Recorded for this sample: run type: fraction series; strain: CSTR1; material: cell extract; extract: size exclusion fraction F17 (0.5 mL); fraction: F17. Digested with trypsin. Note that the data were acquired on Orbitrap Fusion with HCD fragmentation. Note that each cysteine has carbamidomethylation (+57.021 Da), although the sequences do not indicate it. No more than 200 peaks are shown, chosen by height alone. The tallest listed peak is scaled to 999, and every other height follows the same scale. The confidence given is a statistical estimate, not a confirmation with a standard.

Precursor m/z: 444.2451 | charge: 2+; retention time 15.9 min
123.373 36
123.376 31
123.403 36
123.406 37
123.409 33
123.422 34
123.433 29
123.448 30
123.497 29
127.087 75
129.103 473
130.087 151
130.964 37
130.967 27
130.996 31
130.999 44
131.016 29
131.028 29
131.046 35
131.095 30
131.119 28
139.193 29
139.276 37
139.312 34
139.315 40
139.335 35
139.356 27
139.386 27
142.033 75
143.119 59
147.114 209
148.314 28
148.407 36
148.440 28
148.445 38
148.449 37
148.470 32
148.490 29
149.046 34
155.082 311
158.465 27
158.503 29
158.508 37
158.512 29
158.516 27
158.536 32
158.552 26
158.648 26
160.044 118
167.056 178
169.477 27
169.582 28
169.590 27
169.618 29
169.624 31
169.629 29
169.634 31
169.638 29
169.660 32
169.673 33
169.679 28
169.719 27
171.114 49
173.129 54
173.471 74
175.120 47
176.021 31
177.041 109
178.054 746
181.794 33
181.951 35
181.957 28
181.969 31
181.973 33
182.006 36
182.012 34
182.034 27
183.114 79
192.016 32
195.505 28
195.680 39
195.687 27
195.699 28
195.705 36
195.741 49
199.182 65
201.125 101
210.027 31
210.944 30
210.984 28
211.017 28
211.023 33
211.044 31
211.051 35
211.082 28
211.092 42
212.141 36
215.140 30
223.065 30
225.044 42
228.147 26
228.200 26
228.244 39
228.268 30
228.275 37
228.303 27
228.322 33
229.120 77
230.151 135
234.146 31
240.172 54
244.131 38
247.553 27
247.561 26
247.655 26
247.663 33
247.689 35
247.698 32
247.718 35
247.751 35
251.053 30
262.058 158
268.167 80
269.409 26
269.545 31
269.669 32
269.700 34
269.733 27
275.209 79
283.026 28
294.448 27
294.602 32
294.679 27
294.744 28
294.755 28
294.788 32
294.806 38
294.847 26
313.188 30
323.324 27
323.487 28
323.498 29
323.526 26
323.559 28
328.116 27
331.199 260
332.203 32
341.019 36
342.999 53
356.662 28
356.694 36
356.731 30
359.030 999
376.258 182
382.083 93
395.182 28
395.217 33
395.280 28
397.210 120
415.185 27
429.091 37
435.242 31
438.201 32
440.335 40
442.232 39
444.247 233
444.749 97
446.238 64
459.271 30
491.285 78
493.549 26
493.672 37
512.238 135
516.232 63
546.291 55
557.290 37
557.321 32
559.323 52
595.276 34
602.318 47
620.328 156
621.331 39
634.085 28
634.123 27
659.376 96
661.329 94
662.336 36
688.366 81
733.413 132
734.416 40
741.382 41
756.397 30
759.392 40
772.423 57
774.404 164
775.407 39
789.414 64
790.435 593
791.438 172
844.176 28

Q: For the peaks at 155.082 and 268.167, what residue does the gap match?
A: Gap of 113.085 observed, consistent with residue mass 113.084 for leucine or isoleucine (L/I).

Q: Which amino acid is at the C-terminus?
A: Lysine, symbol K.

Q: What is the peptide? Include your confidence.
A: PGIEDTKK
How sure: 0.99

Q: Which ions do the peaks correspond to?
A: y1 147.114; y2 275.209; y3 376.258; y4 491.285; y5 620.328; y6 733.413; y7 790.435; b2 155.082; b3 268.167; b4 397.210; b5 512.238; b7 741.382; y1-H2O 129.103; y1-NH3 130.087; y5-H2O 602.318; y7-H2O 772.423; b6-H2O 595.276; a2 127.087; a3 240.172; precursor-H2O++ 435.242; precursor++ 444.247; int. GIED 415.185; precursor++ M+1 444.749; y5 M+1 621.331; y6 M+1 734.416; y7 M+1 791.438